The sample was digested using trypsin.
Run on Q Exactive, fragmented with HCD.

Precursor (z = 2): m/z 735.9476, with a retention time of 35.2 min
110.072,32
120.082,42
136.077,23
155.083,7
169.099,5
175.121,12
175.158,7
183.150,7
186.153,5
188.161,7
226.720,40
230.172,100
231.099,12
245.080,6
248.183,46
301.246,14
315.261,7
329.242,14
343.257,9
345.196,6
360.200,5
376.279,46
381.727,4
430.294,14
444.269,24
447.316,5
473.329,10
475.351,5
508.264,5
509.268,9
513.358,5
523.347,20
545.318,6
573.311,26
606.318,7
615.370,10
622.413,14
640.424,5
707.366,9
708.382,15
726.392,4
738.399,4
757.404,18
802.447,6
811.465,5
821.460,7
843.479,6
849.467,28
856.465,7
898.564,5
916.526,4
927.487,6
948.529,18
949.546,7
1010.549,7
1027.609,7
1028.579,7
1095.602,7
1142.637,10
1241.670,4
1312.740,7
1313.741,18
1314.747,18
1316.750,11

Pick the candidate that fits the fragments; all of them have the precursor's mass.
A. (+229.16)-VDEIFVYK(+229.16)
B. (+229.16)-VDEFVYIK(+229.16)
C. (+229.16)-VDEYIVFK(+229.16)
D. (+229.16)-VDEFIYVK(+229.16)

The answer is (+229.16)-VDEYIVFK(+229.16), option C.

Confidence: almost certain, 99%
Annotated peaks: immonium F at 120.082; immonium Y at 136.077; whole tag at 230.172; a1 at 301.246; b1 at 329.242; y1 at 376.279; b2 at 444.269; y2 at 523.347; a3 at 545.318; b3 at 573.311; y3 at 622.413; a5 at 821.460; b5 at 849.467; y5 at 898.564; b6 at 948.529; b6 M+1 at 949.546; y6 at 1027.609; b7 at 1095.602; y7 at 1142.637